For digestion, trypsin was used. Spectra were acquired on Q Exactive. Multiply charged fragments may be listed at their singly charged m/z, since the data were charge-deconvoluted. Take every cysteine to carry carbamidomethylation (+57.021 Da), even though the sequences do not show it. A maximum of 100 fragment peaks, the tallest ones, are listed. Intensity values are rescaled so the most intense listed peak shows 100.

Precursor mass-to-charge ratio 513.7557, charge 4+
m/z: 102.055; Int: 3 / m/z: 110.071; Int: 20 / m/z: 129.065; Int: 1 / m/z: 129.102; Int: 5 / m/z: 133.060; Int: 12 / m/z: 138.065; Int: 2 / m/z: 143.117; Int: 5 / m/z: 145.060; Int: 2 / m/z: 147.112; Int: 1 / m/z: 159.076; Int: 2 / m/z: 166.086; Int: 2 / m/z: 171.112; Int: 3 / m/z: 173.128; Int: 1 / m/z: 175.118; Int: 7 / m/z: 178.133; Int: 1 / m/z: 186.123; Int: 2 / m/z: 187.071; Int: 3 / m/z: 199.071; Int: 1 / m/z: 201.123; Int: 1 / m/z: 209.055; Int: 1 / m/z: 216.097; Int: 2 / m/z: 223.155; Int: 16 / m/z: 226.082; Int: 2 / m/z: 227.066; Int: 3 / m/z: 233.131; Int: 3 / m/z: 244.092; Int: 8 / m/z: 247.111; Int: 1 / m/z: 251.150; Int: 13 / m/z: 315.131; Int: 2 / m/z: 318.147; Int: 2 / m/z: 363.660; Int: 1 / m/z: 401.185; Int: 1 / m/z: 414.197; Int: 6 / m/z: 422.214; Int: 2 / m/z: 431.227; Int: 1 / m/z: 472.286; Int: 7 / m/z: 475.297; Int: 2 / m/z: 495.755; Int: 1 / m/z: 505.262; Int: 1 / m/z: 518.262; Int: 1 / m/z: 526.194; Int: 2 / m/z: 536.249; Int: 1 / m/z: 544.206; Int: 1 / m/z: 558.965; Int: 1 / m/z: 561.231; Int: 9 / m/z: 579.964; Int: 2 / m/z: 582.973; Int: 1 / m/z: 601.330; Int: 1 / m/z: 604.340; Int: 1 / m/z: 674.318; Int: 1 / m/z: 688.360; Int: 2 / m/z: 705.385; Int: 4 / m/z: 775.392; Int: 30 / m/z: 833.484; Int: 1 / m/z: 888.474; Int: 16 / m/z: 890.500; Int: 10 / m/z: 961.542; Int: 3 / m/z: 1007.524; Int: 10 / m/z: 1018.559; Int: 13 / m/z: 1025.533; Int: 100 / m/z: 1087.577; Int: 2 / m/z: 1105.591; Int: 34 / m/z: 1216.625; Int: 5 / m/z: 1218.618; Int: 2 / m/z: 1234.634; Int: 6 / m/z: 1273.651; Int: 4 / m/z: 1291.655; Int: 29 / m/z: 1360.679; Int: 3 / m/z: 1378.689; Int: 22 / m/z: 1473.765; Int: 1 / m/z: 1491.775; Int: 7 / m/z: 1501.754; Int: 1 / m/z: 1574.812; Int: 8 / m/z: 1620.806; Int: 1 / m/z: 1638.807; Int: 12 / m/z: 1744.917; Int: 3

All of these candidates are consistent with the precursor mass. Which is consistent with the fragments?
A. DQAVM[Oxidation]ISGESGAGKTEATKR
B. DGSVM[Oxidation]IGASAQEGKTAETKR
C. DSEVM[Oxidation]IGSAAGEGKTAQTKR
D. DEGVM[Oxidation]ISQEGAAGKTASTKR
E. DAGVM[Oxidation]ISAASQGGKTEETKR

Chosen: A (DQAVM[Oxidation]ISGESGAGKTEATKR).

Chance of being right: 99%
Peak annotations:
m/z 1105.591: y11
m/z 1291.655: y13
m/z 1378.689: y14
m/z 1018.559: y10
m/z 1638.807: y16
m/z 890.500: y8
m/z 561.231: b5
m/z 1574.812: y16-CH4SO
m/z 244.092: b2
m/z 1491.775: y15
m/z 175.118: y1
m/z 1234.634: y12
m/z 414.197: b4
m/z 1216.625: y12-H2O
m/z 143.117: internal AV-CO
m/z 705.385: y6
m/z 1273.651: y13-H2O
m/z 1360.679: y14-H2O
m/z 961.542: y9
m/z 1744.917: y18-CH4SO
m/z 102.055: immonium E
m/z 171.112: internal AV
m/z 187.071: internal GE
m/z 227.066: b2-NH3
m/z 186.123: internal GK
m/z 688.360: y6-NH3
m/z 226.082: b2-H2O
m/z 315.131: b3
m/z 1087.577: y11-H2O
m/z 318.147: internal AVM[Oxidation]
m/z 159.076: internal GE-CO
m/z 216.097: a2
m/z 579.964: y17+++
m/z 145.060: internal SG
m/z 475.297: y4
m/z 201.123: internal IS
m/z 247.111: internal VM[Oxidation]
m/z 604.340: y5
m/z 431.227: y13+++
m/z 129.065: internal GA
m/z 1620.806: y16-H2O
m/z 1473.765: y15-H2O
m/z 173.128: internal IS-CO
m/z 833.484: y7
m/z 544.206: b5-NH3
m/z 674.318: b6